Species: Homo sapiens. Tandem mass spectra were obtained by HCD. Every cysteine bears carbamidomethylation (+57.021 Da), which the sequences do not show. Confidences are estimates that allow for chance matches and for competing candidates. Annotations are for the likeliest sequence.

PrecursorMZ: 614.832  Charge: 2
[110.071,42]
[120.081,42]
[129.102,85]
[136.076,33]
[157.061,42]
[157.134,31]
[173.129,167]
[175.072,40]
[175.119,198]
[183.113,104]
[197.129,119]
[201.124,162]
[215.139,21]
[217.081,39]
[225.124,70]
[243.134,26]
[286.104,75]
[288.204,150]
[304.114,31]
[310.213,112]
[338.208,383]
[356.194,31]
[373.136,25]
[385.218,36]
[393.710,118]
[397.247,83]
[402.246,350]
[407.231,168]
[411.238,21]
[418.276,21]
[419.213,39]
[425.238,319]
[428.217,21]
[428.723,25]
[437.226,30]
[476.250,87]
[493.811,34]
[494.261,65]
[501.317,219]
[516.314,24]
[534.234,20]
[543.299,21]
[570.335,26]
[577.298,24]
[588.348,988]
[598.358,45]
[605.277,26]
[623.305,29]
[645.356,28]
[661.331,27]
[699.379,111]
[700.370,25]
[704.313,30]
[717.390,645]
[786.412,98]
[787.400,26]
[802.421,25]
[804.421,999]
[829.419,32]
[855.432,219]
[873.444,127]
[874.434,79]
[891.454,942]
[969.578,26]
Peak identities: 157.061 [internal-SS-H2O], 173.129 [internal-LS-CO], 175.072 [internal-SS], 175.119 [y1+], 183.113 [internal-LS-H2O], 197.129 [a2+], 201.124 [internal-LS], 217.081 [internal-SE], 225.124 [b2+], 286.104 [internal-SSE-H2O], 288.204 [y2+], 304.114 [internal-SSE], 310.213 [a3+], 338.208 [b3+], 385.218 [y3-NH3+], 393.710 [y7-H2O++], 397.247 [a4+], 402.246 [y3+], 407.231 [b4-H2O+], 425.238 [b4+], 437.226 [y8-H2O++], 494.261 [b5-H2O+], 501.317 [y4+], 570.335 [y5-H2O+], 588.348 [y5+], 623.305 [b6-H2O+], 699.379 [y6-H2O+], 700.370 [y6-NH3+], 717.390 [y6+], 786.412 [y7-H2O+], 787.400 [y7-NH3+], 804.421 [y7+], 873.444 [y8-H2O+], 874.434 [y8-NH3+], 891.454 [y8+]
Sequence: (-17.03)-QLLSSESVNLR [0.99]
Mods: cyclisation to pyroglutamate on the N-terminus; Formula: C52H89N15O19; Explained intensity: 86%; Cleavages seen: 9 of 10; Taxon: Homo sapiens; Measured neutral mass: 1227.649 Da; Order taken from the database: Q1-L2